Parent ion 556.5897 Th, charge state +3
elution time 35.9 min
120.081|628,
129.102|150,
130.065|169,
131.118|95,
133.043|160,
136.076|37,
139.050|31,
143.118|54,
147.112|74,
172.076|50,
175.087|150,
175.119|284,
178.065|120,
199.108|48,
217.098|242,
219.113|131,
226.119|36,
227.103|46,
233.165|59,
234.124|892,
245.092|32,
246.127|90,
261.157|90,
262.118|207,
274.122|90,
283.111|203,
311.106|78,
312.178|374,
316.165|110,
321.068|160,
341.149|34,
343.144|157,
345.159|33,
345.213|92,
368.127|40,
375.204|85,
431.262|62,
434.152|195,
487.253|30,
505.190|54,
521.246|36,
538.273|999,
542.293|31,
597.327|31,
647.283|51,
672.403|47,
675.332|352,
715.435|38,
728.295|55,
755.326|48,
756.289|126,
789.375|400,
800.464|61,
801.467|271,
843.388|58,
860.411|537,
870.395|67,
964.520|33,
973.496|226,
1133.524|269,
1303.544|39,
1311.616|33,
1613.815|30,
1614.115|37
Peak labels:
120.081	Imm-F
133.043	Imm-C(cam)
175.119	y_1
199.108	int(PE-28)
227.103	int(PE)
234.124	a_2
245.092	b_2-17
246.127	int(IC[Carbamidomethyl]-28)
262.118	b_2
274.122	int(IC[Carbamidomethyl])
312.178	y_2
321.068	int(C[Carbamidomethyl]C[Carbamidomethyl])
345.159	int(C[Carbamidomethyl]LA)
375.204	b_3
434.152	int(IC[Carbamidomethyl]C[Carbamidomethyl])
487.253	y_8^2
505.190	int(C[Carbamidomethyl]C[Carbamidomethyl]LA)
521.246	y_4-17
538.273	y_4
647.283	y_10^2
675.332	y_5
789.375	y_6
843.388	y_7-17
860.411	y_7
973.496	y_8
1133.524	y_9
Leading candidate: NFIC[Carbamidomethyl]C[Carbamidomethyl]LANHPEHR
Reliability: very strong
Theoretical neutral mass: 1666.7457 Da | Mass error: +1.0 ppm | Share of listed intensity explained: 66% | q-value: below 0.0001 | Observed mass: 1666.747 Da
Probably co-isolated: M[Oxidation]YGALQGLNK (2+, m/z 555.78): y_1 147.112, y_2 261.157, b_2 311.106, b_3 368.127, y_4 431.262, y_6 672.403, y_8 800.464

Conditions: Sample organism: Schistosoma mansoni. Recorded for this sample: material: esophageal fragment; time: adult, 45 days after mouse infection. Protease for the digest: trypsin.